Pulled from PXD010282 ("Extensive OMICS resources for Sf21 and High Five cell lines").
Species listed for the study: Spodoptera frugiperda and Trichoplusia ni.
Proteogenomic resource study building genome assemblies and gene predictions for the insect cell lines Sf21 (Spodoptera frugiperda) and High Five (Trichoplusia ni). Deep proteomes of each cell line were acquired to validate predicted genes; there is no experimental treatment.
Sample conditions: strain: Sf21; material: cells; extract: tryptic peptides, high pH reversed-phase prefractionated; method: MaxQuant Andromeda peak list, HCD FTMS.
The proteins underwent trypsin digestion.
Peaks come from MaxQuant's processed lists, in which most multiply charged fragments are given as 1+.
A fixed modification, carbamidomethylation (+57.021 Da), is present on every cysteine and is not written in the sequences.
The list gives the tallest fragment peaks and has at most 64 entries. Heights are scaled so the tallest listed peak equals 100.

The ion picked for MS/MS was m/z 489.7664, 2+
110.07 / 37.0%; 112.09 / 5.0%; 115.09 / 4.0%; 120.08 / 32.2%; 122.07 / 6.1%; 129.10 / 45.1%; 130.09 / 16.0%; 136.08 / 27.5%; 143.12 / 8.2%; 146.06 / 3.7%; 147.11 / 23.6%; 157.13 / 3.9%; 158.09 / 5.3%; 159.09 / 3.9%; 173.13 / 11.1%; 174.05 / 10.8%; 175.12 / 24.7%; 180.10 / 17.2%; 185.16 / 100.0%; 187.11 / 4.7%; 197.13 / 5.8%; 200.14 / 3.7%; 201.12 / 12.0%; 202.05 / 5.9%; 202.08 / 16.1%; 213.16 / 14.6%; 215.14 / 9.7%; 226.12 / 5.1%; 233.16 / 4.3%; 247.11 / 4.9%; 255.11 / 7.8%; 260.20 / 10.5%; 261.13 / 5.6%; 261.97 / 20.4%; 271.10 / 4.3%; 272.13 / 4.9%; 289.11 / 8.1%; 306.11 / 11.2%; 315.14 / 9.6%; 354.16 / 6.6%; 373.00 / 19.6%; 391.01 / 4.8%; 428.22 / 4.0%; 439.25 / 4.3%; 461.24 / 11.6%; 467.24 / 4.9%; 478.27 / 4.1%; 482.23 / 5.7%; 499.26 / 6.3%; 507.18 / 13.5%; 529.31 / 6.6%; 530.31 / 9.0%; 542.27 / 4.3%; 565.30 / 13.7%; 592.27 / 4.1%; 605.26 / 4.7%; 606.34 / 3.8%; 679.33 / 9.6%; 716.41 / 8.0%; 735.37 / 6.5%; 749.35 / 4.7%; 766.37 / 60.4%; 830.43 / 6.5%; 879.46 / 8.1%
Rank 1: VISNSW(diox)LK, probability 0.90
Formula: C44H71N11O14
Error: +0.1 ppm
Intensity explained: 45%
Cleavages seen: 7 of 7
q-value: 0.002
Neutral mass: 977.518 Da
Order not fixed by the main ion series: none
Annotated peaks:
110.07 / 37.0% <unassigned>; 112.09 / 5.0% <unassigned>; 115.09 / 4.0% <unassigned>; 120.08 / 32.2% <unassigned>; 122.07 / 6.1% <unassigned>; 129.10 / 45.1% <y1-H2O>; 130.09 / 16.0% <y1-NH3>; 136.08 / 27.5% <unassigned>; 143.12 / 8.2% <unassigned>; 146.06 / 3.7% <unassigned>; 147.11 / 23.6% <y1>; 157.13 / 3.9% <unassigned>; 158.09 / 5.3% <unassigned>; 159.09 / 3.9% <immonium W>; 173.13 / 11.1% <unassigned>; 174.05 / 10.8% <unassigned>; 175.12 / 24.7% <unassigned>; 180.10 / 17.2% <unassigned>; 185.16 / 100.0% <a2>; 187.11 / 4.7% <unassigned>; 197.13 / 5.8% <unassigned>; 200.14 / 3.7% <unassigned>; 201.12 / 12.0% <unassigned>; 202.05 / 5.9% <unassigned>; 202.08 / 16.1% <unassigned>; 213.16 / 14.6% <b2>; 215.14 / 9.7% <unassigned>; 226.12 / 5.1% <unassigned>; 233.16 / 4.3% <unassigned>; 247.11 / 4.9% <unassigned>; 255.11 / 7.8% <unassigned>; 260.20 / 10.5% <y2>; 261.13 / 5.6% <unassigned>; 261.97 / 20.4% <unassigned>; 271.10 / 4.3% <internal SNS-H2O>; 272.13 / 4.9% <unassigned>; 289.11 / 8.1% <internal SNS>; 306.11 / 11.2% <unassigned>; 315.14 / 9.6% <unassigned>; 354.16 / 6.6% <unassigned>; 373.00 / 19.6% <unassigned>; 391.01 / 4.8% <unassigned>; 428.22 / 4.0% <unassigned>; 439.25 / 4.3% <unassigned>; 461.24 / 11.6% <y3-NH3>; 467.24 / 4.9% <unassigned>; 478.27 / 4.1% <y3>; 482.23 / 5.7% <unassigned>; 499.26 / 6.3% <unassigned>; 507.18 / 13.5% <internal SNSW(diox)>; 529.31 / 6.6% <unassigned>; 530.31 / 9.0% <unassigned>; 542.27 / 4.3% <unassigned>; 565.30 / 13.7% <y4>; 592.27 / 4.1% <unassigned>; 605.26 / 4.7% <unassigned>; 606.34 / 3.8% <unassigned>; 679.33 / 9.6% <y5>; 716.41 / 8.0% <unassigned>; 735.37 / 6.5% <unassigned>; 749.35 / 4.7% <y6-NH3>; 766.37 / 60.4% <y6>; 830.43 / 6.5% <unassigned>; 879.46 / 8.1% <y7>